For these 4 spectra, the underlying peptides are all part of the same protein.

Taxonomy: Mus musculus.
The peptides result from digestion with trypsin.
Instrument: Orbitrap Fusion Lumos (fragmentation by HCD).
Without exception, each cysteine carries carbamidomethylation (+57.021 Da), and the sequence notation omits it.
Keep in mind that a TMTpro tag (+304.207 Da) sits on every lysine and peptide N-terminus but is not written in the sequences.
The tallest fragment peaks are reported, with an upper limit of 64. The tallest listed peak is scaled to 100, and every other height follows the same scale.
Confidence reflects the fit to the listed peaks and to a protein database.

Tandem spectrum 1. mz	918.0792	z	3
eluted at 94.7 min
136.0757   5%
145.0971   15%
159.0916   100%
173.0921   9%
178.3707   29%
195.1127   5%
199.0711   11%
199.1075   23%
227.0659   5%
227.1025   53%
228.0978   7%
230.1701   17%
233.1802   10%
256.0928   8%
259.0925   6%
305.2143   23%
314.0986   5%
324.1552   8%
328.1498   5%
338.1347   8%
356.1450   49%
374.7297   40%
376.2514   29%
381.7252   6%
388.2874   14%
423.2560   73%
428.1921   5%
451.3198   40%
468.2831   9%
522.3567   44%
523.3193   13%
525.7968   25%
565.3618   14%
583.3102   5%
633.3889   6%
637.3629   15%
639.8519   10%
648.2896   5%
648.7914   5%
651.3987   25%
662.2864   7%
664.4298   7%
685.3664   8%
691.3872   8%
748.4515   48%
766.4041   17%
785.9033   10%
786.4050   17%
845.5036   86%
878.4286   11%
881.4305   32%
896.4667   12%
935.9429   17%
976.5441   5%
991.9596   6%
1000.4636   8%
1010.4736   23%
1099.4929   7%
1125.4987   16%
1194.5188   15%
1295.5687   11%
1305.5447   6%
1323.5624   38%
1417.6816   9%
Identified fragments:
451.3198 → y(1) +K
522.3567 → y(2) +A
651.3987 → y(3) +E
748.4515 → y(4) +P
374.7297 → y(4) 2+
845.5036 → y(5) +P
423.2560 → y(5) 2+
976.5441 → y(6) +M
376.2514 → b(1) +A
523.3193 → b(2) +F
637.3629 → b(3) +N
766.4041 → b(4) +E
881.4305 → b(5) +D
1010.4736 → b(6) +E
1125.4987 → b(7) +D
633.3889 → y(3)-H2O
1194.5188 → b(8)-H3PO4
1323.5624 → b(9)-H3PO4
195.1127 → internal-PP
199.1075 → internal-EP-CO
227.1025 → internal-EP
259.0925 → internal-EE
324.1552 → internal-PPE
338.1347 → internal-EPE-H2O
356.1450 → internal-EPE
305.2143 → intact tag
Suggested sequence: AFNEDEDS[Phospho]EPEEMPPEAK (confidence 99%)

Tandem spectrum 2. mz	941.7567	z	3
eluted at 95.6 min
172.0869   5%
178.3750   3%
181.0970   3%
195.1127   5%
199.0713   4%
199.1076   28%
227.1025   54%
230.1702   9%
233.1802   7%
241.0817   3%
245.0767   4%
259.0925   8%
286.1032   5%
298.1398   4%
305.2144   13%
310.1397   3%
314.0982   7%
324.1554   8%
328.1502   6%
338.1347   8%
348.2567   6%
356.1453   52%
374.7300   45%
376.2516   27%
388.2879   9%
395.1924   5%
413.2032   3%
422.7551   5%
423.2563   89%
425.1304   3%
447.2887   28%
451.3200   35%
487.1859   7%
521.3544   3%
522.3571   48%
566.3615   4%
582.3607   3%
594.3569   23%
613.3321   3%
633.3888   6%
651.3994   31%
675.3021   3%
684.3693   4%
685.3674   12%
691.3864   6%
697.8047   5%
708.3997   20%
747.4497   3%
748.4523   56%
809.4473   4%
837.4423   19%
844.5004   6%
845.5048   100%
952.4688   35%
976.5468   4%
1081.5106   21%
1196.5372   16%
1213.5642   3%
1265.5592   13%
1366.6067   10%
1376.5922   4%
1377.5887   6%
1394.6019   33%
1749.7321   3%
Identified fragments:
451.3200 → y(1) +K
522.3571 → y(2) +A
651.3994 → y(3) +E
748.4523 → y(4) +P
374.7300 → y(4) 2+
845.5048 → y(5) +P
423.2563 → y(5) 2+
976.5468 → y(6) +M
376.2516 → b(1) +A
447.2887 → b(2) +A
594.3569 → b(3) +F
708.3997 → b(4) +N
837.4423 → b(5) +E
952.4688 → b(6) +D
1081.5106 → b(7) +E
1196.5372 → b(8) +D
633.3888 → y(3)-H2O
1265.5592 → b(9)-H3PO4
1394.6019 → b(10)-H3PO4
1749.7321 → b(13)-H3PO4
348.2567 → a(1)
566.3615 → a(3)
809.4473 → a(5)
195.1127 → internal-PP
199.1076 → internal-EP-CO
227.1025 → internal-EP
241.0817 → internal-EE-H2O
245.0767 → internal-ED
259.0925 → internal-EE
298.1398 → internal-PEA
324.1554 → internal-PPE
338.1347 → internal-EPE-H2O
356.1453 → internal-EPE
395.1924 → internal-PPEA
487.1859 → internal-PEEM
305.2144 → intact tag
Suggested sequence: AAFNEDEDS[Phospho]EPEEMPPEAK (confidence 99%)

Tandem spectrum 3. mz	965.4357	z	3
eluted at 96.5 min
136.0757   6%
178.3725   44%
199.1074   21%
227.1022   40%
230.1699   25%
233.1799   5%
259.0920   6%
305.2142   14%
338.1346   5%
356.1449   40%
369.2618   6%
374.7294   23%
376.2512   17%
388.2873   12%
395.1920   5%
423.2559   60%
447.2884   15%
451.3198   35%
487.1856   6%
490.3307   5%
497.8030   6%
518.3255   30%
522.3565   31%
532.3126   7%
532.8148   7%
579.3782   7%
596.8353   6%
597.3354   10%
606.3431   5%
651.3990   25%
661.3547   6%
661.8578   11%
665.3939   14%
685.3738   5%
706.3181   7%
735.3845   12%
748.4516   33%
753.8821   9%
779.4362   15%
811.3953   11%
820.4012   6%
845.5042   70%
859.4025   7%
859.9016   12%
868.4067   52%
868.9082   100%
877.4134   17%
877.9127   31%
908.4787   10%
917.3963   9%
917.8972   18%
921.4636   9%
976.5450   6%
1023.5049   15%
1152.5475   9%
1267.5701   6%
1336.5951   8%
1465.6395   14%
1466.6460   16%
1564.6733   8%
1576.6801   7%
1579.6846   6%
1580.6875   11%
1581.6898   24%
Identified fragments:
451.3198 → y(1) +K
522.3565 → y(2) +A
651.3990 → y(3) +E
748.4516 → y(4) +P
374.7294 → y(4) 2+
845.5042 → y(5) +P
423.2559 → y(5) 2+
976.5450 → y(6) +M
376.2512 → b(1) +A
447.2884 → b(2) +A
518.3255 → b(3) +A
665.3939 → b(4) +F
779.4362 → b(5) +N
908.4787 → b(6) +E
1023.5049 → b(7) +D
1152.5475 → b(8) +E
1267.5701 → b(9) +D
1336.5951 → b(10)-H3PO4
1465.6395 → b(11)-H3PO4
490.3307 → a(3)
338.1346 → internal-EPE-H2O
356.1449 → internal-EPE
395.1920 → internal-PPEA
487.1856 → internal-PEEM
305.2142 → intact tag
1466.6460 → b(11)-H3PO4 isotope
Suggested sequence: AAAFNEDEDS[Phospho]EPEEMPPEAK (confidence 99%)

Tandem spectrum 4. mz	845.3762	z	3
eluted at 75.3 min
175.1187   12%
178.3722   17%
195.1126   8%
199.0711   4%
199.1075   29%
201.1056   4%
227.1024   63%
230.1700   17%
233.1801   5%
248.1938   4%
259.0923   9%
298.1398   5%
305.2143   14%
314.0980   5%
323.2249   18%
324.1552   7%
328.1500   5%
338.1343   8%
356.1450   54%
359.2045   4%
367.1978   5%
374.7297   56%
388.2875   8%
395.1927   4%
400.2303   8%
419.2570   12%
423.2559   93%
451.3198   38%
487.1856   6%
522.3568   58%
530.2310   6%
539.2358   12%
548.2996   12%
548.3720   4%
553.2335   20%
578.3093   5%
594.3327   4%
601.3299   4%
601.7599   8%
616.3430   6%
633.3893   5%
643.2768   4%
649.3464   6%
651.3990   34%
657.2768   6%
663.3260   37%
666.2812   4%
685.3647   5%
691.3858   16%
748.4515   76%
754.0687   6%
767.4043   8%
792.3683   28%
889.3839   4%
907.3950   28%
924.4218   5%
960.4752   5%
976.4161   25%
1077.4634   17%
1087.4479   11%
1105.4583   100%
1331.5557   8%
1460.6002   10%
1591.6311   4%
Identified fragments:
451.3198 → y(1) +K
522.3568 → y(2) +A
651.3990 → y(3) +E
748.4515 → y(4) +P
374.7297 → y(4) 2+
423.2559 → y(5) 2+ +P
419.2570 → b(1) +N
548.2996 → b(2) +E
663.3260 → b(3) +D
792.3683 → b(4) +E
907.3950 → b(5) +D
633.3893 → y(3)-H2O
889.3839 → b(5)-H2O
976.4161 → b(6)-H3PO4
1105.4583 → b(7)-H3PO4
1331.5557 → b(9)-H3PO4
1460.6002 → b(10)-H3PO4
1591.6311 → b(11)-H3PO4
195.1126 → internal-PP
199.1075 → internal-EP-CO
227.1024 → internal-EP
259.0923 → internal-EE
298.1398 → internal-PEA
324.1552 → internal-PPE
338.1343 → internal-EPE-H2O
356.1450 → internal-EPE
395.1927 → internal-PPEA
487.1856 → internal-PEEM
305.2143 → intact tag
Suggested sequence: NEDEDS[Phospho]EPEEMPPEAK (confidence 99%)

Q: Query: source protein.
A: PEST proteolytic signal-containing nuclear protein (Pcnp, Q6P8I4).

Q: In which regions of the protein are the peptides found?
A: AAAFNEDEDSEPEEMPPEAK (110-129), AAFNEDEDSEPEEMPPEAK (111-129), AFNEDEDSEPEEMPPEAK (112-129), NEDEDSEPEEMPPEAK (114-129).

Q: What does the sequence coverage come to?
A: Residues covered: 20; residues in the protein: 178; coverage: 11%.